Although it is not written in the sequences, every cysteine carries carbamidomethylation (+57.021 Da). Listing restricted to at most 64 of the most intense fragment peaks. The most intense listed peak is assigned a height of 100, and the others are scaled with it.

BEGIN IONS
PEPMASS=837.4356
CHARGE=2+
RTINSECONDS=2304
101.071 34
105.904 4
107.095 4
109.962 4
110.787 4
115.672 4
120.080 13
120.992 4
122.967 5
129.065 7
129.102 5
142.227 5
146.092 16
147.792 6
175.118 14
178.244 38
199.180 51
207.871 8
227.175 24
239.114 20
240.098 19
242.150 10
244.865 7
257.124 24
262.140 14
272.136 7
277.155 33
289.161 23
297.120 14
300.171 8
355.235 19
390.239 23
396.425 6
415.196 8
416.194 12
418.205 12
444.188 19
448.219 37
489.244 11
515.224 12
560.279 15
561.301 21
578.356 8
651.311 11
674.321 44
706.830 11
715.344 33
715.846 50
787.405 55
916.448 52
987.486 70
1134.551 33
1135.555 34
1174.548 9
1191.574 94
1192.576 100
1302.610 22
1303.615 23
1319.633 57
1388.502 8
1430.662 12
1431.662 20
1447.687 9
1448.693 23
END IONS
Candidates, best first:
1. LIQQGFAEINAAENR, 0.99
Monoisotopic mass: 1672.8533 Da | Precursor mass error: +2.0 ppm | Cleavages seen: 13 of 14 | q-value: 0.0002 | Peptide ends: one end was not made by the enzyme
Peak annotations:
ion	m/z
Imm-Q	101.071
Imm-F	120.080
y1	175.118
a2	199.180
b2	227.175
internal IQ	242.150
internal QQ	257.124
y2-NH3	272.136
y2	289.161
b3	355.235
y3	418.205
y4	489.244
y5	560.279
y12-H2O 2+	651.311
y6	674.321
y13-H2O 2+	715.344
y13-H2O 2+ iso1	715.846
y7	787.405
y8	916.448
y9	987.486
y10	1134.551
y10 iso1	1135.555
y11-NH3	1174.548
y11	1191.574
y11 iso1	1192.576
y12-NH3	1302.610
y12-NH3 iso1	1303.615
y12	1319.633
y13-NH3	1430.662
y13-NH3 iso1	1431.662
y13	1447.687

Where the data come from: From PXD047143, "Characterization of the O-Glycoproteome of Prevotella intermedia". Sample source (organism): Prevotella intermedia ATCC 25611 = DSM 20706. Sample details: strain: ATCC 25611. The digesting enzyme was trypsin. Source instrument: Orbitrap Fusion Lumos.